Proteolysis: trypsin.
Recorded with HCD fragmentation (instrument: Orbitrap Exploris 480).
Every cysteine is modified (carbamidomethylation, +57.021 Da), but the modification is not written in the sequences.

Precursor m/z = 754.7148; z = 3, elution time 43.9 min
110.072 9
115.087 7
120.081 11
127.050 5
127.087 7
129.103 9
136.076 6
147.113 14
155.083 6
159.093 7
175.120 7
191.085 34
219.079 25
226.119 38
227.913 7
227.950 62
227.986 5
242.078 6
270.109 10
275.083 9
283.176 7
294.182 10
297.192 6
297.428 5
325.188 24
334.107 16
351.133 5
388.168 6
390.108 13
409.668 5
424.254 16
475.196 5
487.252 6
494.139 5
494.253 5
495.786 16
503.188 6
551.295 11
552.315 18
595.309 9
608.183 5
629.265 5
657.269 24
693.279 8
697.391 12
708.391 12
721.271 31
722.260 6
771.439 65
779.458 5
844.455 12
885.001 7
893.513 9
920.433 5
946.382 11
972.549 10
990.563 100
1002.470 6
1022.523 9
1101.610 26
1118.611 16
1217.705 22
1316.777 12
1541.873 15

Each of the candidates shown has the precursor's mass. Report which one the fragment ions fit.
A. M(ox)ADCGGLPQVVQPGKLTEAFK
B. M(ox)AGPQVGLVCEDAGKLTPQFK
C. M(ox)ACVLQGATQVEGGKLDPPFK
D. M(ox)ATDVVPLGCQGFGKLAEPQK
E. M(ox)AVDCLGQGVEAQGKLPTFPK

Choose A, M(ox)ADCGGLPQVVQPGKLTEAFK. b and y ions matched to peaks: 21 for A, 4 for B, 5 for C, 3 for D and 3 for E.

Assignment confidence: 99%
Explained peaks:
147.11  y1
294.18  y2
494.25  y4
595.31  y5
708.39  y6
893.51  y8
990.56  y9
495.79  y9^2
1118.61  y10
1217.71  y11
1316.78  y12
1541.87  y14
771.44  y14^2
885.00  y17^2
1022.52  y19^2
219.08  b2
334.11  b3
494.14  b4
608.18  b6
721.27  b7
946.38  b9
129.10  y1-18
972.55  y9-18
1101.61  y10-17
551.30  y10-17^2
155.08  b2-64
270.11  b3-64
657.27  b7-64
191.09  a2
226.12  PQ internal
275.08  CGG internal
283.18  PGK internal
325.19  PQV internal
388.17  CGGL internal
390.11  DCGG internal
424.25  PQVV internal
552.32  PQVVQ internal
120.08  imm F